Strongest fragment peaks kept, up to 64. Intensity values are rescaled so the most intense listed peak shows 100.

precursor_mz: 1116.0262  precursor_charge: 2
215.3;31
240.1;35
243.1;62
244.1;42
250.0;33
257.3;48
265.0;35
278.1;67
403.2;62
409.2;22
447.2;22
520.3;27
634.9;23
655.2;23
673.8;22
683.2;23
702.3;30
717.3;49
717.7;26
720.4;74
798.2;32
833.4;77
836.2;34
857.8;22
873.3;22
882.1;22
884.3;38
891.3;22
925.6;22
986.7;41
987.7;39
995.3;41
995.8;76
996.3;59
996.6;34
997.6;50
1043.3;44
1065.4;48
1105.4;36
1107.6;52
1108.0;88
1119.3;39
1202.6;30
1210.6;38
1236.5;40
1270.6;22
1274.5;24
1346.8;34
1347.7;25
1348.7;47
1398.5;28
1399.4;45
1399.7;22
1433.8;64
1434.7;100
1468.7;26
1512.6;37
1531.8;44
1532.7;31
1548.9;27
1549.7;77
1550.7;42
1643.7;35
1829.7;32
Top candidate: LEYNYNSHN(+0.98)VYIMADKQK - 65%; LEYNYN(+0.98)SHNVYIMADKQK - 30%
Localization is not certain.
Protein match: Green fluorescent protein (GFP, P42212); Protein positions: 141-158; Species: Aequorea victoria; Measured neutral mass: 2230.038 Da
What each peak is (first sequence): 403.2 is y3, 720.4 is y6, 833.4 is y7, 996.3 is y8, 1210.6 is y10, 1434.7 is y12, 717.7 is y12^2+, 243.1 is b2, 520.3 is b4, 683.2 is b5, 884.3 is b7, 1398.5 is b11, 857.8 is b14^2+, 655.2 is a5, 1108.0 is precursor-NH3^2+

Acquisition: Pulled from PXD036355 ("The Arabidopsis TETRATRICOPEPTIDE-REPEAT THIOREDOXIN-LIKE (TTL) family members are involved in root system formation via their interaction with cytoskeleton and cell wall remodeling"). The sample analysed here came from Arabidopsis thaliana. The sample: material: seedlings (2-week-old); extract: anti-GFP immunoprecipitate. Digestion: trypsin. Recorded on Orbitrap Fusion. Fragment m/z values are accurate only to about 0.5.